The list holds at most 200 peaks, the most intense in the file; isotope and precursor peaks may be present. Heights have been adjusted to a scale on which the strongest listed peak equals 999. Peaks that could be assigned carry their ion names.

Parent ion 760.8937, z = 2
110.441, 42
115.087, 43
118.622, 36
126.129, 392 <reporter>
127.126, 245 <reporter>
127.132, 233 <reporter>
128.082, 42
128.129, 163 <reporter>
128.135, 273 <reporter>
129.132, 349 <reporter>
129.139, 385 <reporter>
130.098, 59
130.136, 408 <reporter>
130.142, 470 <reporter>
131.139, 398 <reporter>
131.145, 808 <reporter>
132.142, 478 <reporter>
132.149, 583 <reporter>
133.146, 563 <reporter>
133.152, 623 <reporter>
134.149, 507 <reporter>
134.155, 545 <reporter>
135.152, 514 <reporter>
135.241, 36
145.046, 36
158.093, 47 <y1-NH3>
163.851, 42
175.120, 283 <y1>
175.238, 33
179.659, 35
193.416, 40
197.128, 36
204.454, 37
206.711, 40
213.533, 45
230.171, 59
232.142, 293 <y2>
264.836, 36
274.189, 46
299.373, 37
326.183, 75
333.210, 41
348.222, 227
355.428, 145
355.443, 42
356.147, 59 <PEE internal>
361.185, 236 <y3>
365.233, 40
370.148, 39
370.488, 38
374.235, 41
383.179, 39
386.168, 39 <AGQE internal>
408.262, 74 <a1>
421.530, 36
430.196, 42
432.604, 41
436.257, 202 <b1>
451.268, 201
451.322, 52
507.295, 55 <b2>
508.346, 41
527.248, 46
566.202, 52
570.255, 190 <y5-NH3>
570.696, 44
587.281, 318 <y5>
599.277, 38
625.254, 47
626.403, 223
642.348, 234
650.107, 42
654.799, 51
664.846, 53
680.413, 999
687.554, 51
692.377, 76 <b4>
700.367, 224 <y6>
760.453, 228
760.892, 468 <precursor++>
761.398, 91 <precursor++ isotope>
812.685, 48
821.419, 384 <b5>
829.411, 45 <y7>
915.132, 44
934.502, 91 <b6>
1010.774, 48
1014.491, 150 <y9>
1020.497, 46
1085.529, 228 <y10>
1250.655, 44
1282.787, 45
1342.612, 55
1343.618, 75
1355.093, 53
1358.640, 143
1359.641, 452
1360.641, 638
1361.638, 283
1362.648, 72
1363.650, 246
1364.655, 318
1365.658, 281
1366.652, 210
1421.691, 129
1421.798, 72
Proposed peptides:
- (tmtpro)-MAGQEIPEEGR - 99%
Modified residues: a TMTpro tag on the N-terminus | Elemental formula: C57[13C]7H106N16[15N]2O22S | Precursor mass error: +6.8 ppm | Bond coverage: 8 of 10 | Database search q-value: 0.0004 | Source protein: WW domain-binding protein 11 (Wbp11, Q923D5) | Organism: Mus musculus | Order not fixed by the main ion series: G3-Q4, P7-E8

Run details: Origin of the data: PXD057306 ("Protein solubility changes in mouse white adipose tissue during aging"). The specimen is from Mus musculus. Recorded for this sample: run type: fraction series; material: white adipose tissue; fraction: basic pH reverse phase fraction 12. Protein digestion was performed with trypsin. MS instrument: Q Exactive HF | fragmentation: HCD.